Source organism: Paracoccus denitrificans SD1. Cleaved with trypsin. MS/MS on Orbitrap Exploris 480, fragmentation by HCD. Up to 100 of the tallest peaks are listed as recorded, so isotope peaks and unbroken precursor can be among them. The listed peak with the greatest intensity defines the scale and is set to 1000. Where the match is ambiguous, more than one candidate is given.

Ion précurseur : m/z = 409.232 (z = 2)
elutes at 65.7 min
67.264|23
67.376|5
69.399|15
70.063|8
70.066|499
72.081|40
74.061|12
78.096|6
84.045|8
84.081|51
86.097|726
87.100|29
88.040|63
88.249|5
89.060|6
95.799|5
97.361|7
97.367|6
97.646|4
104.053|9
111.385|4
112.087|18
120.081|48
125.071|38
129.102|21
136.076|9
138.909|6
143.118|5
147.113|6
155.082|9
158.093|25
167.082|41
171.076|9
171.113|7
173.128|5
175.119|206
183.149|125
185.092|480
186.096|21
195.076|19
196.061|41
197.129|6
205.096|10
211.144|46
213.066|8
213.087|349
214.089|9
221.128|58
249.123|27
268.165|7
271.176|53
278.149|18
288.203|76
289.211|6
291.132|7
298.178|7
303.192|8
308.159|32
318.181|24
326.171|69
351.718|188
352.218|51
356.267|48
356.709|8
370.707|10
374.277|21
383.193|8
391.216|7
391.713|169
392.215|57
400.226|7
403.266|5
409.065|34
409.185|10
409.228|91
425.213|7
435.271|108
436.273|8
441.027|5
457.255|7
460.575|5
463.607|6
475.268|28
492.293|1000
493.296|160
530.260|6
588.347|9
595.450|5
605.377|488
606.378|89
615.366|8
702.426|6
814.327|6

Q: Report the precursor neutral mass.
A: The expression (m/z − 1.00728) × 2 evaluates to 816.449 Da.

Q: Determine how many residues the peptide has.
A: It has 7 residues.

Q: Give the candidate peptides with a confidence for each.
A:
1) DPLGFLR: 99%

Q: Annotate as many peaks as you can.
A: {"70.066": "imm(P)", "86.097": "imm(L/I)", "87.100": "imm(L/I) 13C", "88.040": "a_1", "112.087": "imm(R-NH3)", "120.081": "imm(F)", "143.118": "internal-LG-CO", "158.093": "y_1-NH3", "171.113": "internal-LG", "175.119": "y_1", "183.149": "internal-PL-CO", "185.092": "a_2", "186.096": "a_2 13C", "195.076": "b_2-H2O", "205.096": "internal-GF", "211.144": "internal-PL", "213.087": "b_2", "214.089": "b_2 13C", "268.165": "internal-PLG", "271.176": "y_2-NH3", "288.203": "y_2", "298.178": "a_3", "303.192": "y_5^2", "308.159": "b_3-H2O", "318.181": "internal-LGF", "326.171": "b_3", "351.718": "y_6^2", "352.218": "y_6^2 13C", "383.193": "b_4", "400.226": "precursor-H2O^2", "435.271": "y_3", "436.273": "y_3 13C", "475.268": "y_4-NH3", "492.293": "y_4", "493.296": "y_4 13C", "530.260": "b_5", "588.347": "y_5-NH3", "605.377": "y_5", "606.378": "y_5 13C", "702.426": "y_6"}

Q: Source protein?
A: Sulfotransferase (Pden_2009, A1B3K7), residues 218 to 224.

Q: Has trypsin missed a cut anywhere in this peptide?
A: The peptide contains none.

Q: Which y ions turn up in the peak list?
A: y1, y2, y3, y4, y5 and y6.

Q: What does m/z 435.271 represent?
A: What appears at m/z 435.271 is y_3, namely the last 3 residues (FLR), charge 1+.